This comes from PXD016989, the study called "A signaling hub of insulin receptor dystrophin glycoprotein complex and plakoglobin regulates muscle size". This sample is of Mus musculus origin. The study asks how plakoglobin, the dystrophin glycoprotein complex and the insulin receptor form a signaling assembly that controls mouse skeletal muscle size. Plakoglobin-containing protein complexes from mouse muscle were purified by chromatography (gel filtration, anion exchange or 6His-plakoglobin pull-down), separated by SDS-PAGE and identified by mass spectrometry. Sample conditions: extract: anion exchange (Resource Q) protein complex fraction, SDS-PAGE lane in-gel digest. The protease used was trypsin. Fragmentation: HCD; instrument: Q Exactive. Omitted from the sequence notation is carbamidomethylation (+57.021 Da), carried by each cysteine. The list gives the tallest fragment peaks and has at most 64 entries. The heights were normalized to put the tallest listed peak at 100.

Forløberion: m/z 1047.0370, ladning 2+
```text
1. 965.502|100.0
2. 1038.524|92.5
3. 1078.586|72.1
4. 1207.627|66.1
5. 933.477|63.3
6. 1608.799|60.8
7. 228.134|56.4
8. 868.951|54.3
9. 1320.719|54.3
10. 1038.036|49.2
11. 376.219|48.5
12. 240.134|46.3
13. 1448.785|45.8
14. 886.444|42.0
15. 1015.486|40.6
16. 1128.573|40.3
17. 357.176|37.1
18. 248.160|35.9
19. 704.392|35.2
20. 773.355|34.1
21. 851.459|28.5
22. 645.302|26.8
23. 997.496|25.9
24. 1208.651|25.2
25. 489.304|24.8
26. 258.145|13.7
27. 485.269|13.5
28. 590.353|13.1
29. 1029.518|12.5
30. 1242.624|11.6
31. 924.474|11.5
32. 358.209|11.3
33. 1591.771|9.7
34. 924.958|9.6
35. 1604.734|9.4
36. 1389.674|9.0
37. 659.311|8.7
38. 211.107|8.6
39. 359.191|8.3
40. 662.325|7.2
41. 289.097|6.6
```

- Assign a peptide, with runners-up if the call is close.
  - VQEKCQLEINFNTLQTK [0.99]

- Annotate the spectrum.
  211.107 -> b_2-17, 228.134 -> b_2, 240.134 -> int EK-18, 248.160 -> y_2, 258.145 -> int EK, 289.097 -> int CQ, 357.176 -> b_3, 358.209 -> y_3-18, 359.191 -> y_3-17, 376.219 -> y_3, 485.269 -> b_4, 489.304 -> y_4, 590.353 -> y_5, 645.302 -> b_5, 704.392 -> y_6, 773.355 -> b_6, 851.459 -> y_7, 868.951 -> y_14^2, 886.444 -> b_7, 924.474 -> y_15-18^2, 924.958 -> y_15-17^2, 933.477 -> y_15^2, 965.502 -> y_8, 997.496 -> y_16^2, 1015.486 -> b_8, 1038.036 -> precursor-18^2, 1038.524 -> precursor-17^2, 1078.586 -> y_9, 1128.573 -> b_9, 1207.627 -> y_10, 1242.624 -> b_10, 1320.719 -> y_11, 1389.674 -> b_11, 1448.785 -> y_12, 1591.771 -> y_13-17, 1608.799 -> y_13

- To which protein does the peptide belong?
  Alpha-actinin-1 (Actn1, Q7TPR4), residues 328 to 344 (shared; other genes: 3).

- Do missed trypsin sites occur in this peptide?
  The sequence shows 1: after K4.